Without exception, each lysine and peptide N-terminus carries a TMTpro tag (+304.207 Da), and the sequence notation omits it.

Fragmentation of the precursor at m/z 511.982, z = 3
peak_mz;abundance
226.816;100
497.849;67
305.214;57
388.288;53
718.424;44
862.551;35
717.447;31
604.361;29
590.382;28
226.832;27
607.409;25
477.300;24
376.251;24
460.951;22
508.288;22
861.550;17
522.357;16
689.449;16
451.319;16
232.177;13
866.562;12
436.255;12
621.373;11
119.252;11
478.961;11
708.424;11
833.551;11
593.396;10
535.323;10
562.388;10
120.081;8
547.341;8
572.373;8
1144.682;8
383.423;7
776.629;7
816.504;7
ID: ELGLVPLGYLR, 0.99
PTMs: only the fixed ones; Calculated monoisotopic mass: 1532.9251 Da; Bond coverage: 6 of 10; Order not shown by the fragments: E1-L2, G8-R11
What each peak is: intact tag 305.214, y6 718.424, b4 717.447, b3 604.361, y4 508.288, a4 689.449, y5 621.373, b2 547.341

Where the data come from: Digestion protease: trypsin. Acquisition instrument: Orbitrap Fusion Lumos.